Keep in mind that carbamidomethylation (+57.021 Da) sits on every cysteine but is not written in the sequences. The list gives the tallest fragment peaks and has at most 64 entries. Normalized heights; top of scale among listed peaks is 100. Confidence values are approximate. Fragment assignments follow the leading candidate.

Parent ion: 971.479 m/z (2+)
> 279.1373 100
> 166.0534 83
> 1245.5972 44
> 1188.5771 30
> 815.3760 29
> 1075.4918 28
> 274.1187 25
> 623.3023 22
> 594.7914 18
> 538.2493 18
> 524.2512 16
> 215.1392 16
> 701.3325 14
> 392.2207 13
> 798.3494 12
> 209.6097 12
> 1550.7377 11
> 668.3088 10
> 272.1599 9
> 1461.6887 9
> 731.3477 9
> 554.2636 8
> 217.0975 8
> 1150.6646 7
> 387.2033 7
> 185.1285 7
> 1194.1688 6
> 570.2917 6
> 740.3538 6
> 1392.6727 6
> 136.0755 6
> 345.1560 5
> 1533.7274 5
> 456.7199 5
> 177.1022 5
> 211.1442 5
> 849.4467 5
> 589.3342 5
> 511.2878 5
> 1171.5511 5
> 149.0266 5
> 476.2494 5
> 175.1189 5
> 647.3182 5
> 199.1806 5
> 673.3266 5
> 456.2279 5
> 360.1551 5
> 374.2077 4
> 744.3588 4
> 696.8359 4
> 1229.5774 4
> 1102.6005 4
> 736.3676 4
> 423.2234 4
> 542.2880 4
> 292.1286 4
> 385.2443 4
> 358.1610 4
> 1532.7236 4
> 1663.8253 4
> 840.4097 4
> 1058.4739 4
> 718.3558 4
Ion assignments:
- Imm-Y, 136.0755
- y(1), 166.0534
- int. AL, 185.1285
- int. PL, 211.1442
- y(2)-64, 215.1392
- int. SAL, 272.1599
- int. GFS-18, 274.1187
- y(2), 279.1373
- int. GFS, 292.1286
- b(3), 360.1551
- y(3)-18, 374.2077
- int. SALL, 385.2443
- y(3), 392.2207
- int. PDPL, 423.2234
- int. PLMN, 456.2279
- int. PDPLM, 554.2636
- b(5), 570.2917
- int. PDPLMN, 668.3088
- b(6), 701.3325
- y(7)-18, 736.3676
- b(7)-17, 798.3494
- b(7), 815.3760
- y(8)-18, 849.4467
- b(9)-17, 1058.4739
- b(9), 1075.4918
- b(10)-17, 1171.5511
- b(10), 1188.5771
- b(11), 1245.5972
- b(12), 1392.6727
- b(13)-18, 1461.6887
- b(14)-18, 1532.7236
- b(14)-18 isotope, 1533.7274
- b(14), 1550.7377
- b(15), 1663.8253
ID: FPDPLMNPYLGFSALLM(ox)
ID confidence: 0.70
Also possible: PFDPLMNPYLGFSALLM(ox) (prob. 0.30)
These differ by one swap of neighbours.
Precursor neutral mass: 1940.943 Da

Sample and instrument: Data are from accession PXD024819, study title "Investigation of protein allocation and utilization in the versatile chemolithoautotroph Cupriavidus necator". The sample analysed here came from Cupriavidus necator H16. Sample conditions: strain: H16 (DSM 428); genome: GCA_000009285.2; material: whole cells; setting: chemostat steady state; medium: minimal medium, ammonium limitation (fructose carbon source); dilution rate: 0.25 per hour. Protease for the digest: trypsin. Note that the data were acquired on Q Exactive HF with HCD fragmentation.